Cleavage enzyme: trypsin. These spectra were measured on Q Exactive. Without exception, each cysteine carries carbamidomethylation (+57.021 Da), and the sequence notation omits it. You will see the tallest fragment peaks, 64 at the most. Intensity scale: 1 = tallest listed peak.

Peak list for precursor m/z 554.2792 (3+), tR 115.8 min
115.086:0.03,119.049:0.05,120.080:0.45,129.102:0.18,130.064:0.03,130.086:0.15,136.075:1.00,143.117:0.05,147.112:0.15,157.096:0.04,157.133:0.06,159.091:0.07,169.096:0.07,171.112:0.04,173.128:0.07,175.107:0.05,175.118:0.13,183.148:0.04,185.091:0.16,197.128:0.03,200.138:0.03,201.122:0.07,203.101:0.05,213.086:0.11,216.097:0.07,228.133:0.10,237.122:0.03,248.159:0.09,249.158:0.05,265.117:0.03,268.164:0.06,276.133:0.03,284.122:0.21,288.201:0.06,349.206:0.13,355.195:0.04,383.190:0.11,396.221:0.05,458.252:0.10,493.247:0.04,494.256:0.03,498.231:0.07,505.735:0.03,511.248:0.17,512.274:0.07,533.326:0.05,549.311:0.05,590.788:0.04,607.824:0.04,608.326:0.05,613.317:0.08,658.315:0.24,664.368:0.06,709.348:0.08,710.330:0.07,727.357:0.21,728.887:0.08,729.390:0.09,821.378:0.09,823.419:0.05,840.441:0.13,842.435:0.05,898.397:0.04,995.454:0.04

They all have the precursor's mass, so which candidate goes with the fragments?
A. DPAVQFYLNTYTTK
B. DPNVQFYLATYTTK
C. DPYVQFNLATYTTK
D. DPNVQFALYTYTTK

A, that is, DPAVQFYLNTYTTK.

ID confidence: 99%
Annotated peaks:
y1	147.112
y2	248.159
y3	349.206
y3^2	175.107
y4	512.274
y5	613.317
y6	727.357
y7	840.441
b2	213.086
b3	284.122
b4	383.190
b5	511.248
b6	658.315
b7	821.378
y1-18	129.102
y1-17	130.086
y4-18	494.256
y6-18	709.348
y6-17	710.330
y7-17	823.419
a2	185.091
a4	355.195
AV-28 internal	143.117
PA internal	169.096
AV internal	171.112
VQ-28 internal	200.138
TT internal	203.101
NT internal	216.097
VQ internal	228.133
TY-28 internal	237.122
TY internal	265.117
PAV internal	268.164
QF internal	276.133
PAVQ internal	396.221
imm F	120.080
imm Y	136.075